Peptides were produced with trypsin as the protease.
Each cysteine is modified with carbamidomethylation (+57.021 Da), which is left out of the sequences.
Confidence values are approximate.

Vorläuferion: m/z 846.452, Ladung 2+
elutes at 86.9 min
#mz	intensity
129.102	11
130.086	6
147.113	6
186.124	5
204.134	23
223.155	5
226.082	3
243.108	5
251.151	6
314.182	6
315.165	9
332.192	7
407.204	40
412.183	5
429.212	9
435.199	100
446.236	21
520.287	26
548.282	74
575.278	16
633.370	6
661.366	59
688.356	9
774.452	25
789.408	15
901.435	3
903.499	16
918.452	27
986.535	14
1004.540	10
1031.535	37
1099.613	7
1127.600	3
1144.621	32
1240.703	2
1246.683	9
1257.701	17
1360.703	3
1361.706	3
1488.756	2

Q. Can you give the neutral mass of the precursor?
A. (m/z − 1.00728) × 2 = 1690.889 Da.

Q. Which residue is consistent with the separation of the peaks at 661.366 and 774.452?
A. The two peaks differ by 113.086; this matches leucine or isoleucine (L/I), residue mass 113.084.

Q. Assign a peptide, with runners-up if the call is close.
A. [Gln->pyro-Glu]-QSVHLLIETLENQGK (confidence 99%)

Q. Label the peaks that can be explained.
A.
129.10 → y1-H2O
130.09 → y1-NH3
147.11 → y1
186.12 → y2-H2O
204.13 → y2
223.16 → HL-CO internal
243.11 → NQ internal
251.15 → HL internal
314.18 → y3-H2O
315.17 → y3-NH3
332.19 → y3
407.20 → a4
429.21 → y4-NH3
435.20 → b4
446.24 → y4
520.29 → a5
548.28 → b5
575.28 → y5
633.37 → a6
661.37 → b6
688.36 → y6
774.45 → b7
789.41 → y7
903.50 → b8
918.45 → y8
986.54 → b9-H2O
1004.54 → b9
1031.54 → y9
1099.61 → b10-H2O
1127.60 → y10-NH3
1144.62 → y10
1257.70 → y11
1360.70 → b12
1361.71 → b12+i
1488.76 → b13

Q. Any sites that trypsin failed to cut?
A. None were missed.